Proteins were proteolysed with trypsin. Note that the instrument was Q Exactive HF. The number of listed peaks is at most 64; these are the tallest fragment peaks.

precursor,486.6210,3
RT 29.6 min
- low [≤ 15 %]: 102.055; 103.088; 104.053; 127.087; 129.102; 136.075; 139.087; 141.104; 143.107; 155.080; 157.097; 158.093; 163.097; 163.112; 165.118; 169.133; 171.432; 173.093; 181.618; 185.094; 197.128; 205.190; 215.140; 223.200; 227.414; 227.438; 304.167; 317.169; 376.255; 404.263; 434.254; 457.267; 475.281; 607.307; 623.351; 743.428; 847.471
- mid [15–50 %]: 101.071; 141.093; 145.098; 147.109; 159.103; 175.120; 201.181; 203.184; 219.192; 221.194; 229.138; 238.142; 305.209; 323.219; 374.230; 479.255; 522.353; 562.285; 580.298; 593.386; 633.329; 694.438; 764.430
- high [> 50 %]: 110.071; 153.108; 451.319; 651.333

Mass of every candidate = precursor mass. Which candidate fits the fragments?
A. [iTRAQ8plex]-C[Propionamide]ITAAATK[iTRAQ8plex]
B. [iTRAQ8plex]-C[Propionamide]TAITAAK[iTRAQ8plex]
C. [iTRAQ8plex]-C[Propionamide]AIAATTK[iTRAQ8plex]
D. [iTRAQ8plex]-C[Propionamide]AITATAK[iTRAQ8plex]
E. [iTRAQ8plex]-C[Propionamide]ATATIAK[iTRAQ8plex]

B = [iTRAQ8plex]-C[Propionamide]TAITAAK[iTRAQ8plex]. Tally of matched b and y ions: 4 for A, 9 for B, 2 for C, 5 for D and 5 for E.

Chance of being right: 90%
Interpreted peaks:
  305.209 whole tag
  404.263 y5(2+)
  451.319 y1
  479.255 b1
  522.353 y2
  562.285 b2-H2O
  580.298 b2
  593.386 y3
  623.351 a3
  633.329 b3-H2O
  651.333 b3
  694.438 y4
  764.430 b4
  847.471 b5-H2O